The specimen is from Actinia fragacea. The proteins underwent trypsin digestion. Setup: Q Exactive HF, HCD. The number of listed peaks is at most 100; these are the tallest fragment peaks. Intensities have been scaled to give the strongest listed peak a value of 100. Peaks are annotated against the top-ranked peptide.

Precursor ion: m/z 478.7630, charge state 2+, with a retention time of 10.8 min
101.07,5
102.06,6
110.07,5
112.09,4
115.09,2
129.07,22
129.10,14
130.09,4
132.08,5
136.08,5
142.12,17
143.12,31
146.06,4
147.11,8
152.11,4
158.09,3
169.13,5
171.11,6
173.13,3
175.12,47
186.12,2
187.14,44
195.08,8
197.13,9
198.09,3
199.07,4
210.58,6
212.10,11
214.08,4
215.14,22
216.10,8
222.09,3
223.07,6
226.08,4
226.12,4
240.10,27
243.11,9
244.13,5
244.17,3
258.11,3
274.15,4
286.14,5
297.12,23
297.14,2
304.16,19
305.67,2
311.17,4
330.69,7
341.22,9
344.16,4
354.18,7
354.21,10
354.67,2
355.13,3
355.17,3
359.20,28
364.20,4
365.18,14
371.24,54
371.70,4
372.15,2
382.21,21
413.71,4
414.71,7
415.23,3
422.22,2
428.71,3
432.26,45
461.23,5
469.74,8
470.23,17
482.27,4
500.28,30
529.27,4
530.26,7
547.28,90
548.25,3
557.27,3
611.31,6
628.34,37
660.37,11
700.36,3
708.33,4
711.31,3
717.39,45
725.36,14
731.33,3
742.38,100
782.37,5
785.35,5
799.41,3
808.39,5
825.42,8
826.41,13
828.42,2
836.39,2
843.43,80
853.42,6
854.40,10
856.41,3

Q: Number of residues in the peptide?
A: A total of 8 residues.

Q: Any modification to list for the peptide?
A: None.

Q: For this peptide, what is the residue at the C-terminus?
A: R (arginine).

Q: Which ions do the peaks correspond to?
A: 175.12 y1, 371.24 y3, 500.28 y4, 628.34 y5, 742.38 y6, 371.70 y6²⁺, 843.43 y7, 422.22 y7²⁺, 215.14 b2, 158.09 y1-NH3, 354.21 y3-NH3, 482.27 y4-H2O, 611.31 y5-NH3, 305.67 y5-H2O²⁺, 725.36 y6-NH3, 825.42 y7-H2O, 826.41 y7-NH3, 413.71 y7-NH3²⁺, 197.13 b2-H2O, 311.17 b3-H2O, 187.14 a2, 198.09 int TN-H2O, 216.10 int TN, 240.10 int QE-H2O, 243.11 int NQ, 258.11 int QE, 344.16 int TNQ, 372.15 int NQE, 101.07 imm(Q), 102.06 imm(E), 112.09 imm(R-NH3)

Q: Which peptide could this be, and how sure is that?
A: ITNQEPVR
Probability: 99%